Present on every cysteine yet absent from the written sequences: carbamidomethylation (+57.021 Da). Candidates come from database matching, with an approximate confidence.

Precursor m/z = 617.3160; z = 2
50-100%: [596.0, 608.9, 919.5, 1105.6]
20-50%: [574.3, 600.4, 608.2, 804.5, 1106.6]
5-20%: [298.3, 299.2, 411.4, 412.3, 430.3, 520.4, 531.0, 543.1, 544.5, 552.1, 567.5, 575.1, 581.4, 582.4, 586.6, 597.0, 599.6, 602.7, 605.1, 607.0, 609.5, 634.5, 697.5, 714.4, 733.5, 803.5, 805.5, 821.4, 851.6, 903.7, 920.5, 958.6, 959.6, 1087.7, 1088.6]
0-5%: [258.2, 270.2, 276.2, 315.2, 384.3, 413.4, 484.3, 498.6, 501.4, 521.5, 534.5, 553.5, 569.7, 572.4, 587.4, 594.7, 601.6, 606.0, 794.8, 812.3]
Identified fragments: 276.2 y2 +EK, 520.4 y4 +PF, 634.5 y5 +N, 733.5 y6 +V, 804.5 y7 +A, 919.5 y8 +D, 1105.6 y9 +W, 553.5 y9 2+, 315.2 b2 +KW, 430.3 b3 +D, 501.4 b4 +A, 600.4 b5 +V, 714.4 b6 +N, 958.6 b8 +PF, 1087.7 b9 +E, 258.2 y2-H2O, 298.3 b2-NH3, 412.3 b3-H2O, 484.3 b4-NH3, 697.5 b6-NH3, 572.4 a5, 544.5 b9 2+ or y9-H2O 2+, 608.2 parent-H2O 2+, 521.5 y4 isotope, 601.6 b5 isotope, 805.5 y7 isotope, 920.5 y8 isotope, 959.6 b8 isotope, 1106.6 y9 isotope
Rank 1: KWDAVNPFEK (prob. 99%)
Modifications: none | Formula: C58H84N14O16 | Precursor mass error: -1.2 ppm | Share of listed intensity explained: 55% | Bond coverage: 8 of 9 | Protein: Benzaldehyde dehydrogenase YfmT (yfmT, O06478) | Location: 60-69 | Precursor neutral mass: 1232.617 Da

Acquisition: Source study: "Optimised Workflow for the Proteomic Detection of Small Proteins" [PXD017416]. Source organism: Bacillus subtilis subsp. subtilis str. 168. Sample details: strain: 168 trp+; material: cells; extract: Lys-C digest; method: LTQ Orbitrap Elite, CID. Fragmentation | CID. Fragment m/z values are accurate only to about 0.5.